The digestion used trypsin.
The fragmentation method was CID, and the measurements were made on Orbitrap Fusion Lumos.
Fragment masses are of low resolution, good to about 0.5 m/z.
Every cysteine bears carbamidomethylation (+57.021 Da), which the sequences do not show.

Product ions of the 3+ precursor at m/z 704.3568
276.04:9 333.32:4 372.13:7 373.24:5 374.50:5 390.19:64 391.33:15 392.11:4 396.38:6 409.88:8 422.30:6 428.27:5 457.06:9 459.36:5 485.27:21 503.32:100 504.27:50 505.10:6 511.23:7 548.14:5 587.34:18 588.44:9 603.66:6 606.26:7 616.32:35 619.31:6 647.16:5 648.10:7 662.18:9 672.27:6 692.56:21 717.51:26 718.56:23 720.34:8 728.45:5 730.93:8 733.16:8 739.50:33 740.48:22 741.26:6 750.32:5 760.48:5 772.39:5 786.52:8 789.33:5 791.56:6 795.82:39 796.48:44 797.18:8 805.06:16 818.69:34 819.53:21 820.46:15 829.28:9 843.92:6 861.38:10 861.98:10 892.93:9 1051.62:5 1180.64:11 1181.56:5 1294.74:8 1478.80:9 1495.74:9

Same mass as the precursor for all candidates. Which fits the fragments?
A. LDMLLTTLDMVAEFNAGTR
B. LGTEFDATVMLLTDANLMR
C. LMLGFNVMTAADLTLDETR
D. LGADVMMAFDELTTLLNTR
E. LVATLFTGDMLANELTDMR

Option D. In terms of matched b and y ions, the counts are 6 for A, 2 for B, 4 for C, 14 for D and 0 for E.

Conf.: confident, 99%
Fragment ions:
- 276.04: y2
- 390.19: y3
- 391.33: y3 13C
- 409.88: y7^2+
- 428.27: a5
- 485.27: y4-18
- 503.32: y4
- 587.34: b6
- 616.32: y5
- 662.18: y11^2+
- 717.51: y6
- 739.50: b14-18^2+
- 789.33: b8
- 795.82: b15-18^2+
- 805.06: b15^2+
- 818.69: y7
- 819.53: y7 13C
- 861.38: b16^2+
- 1051.62: b10
- 1180.64: b11
- 1181.56: b11 13C
- 1495.74: b14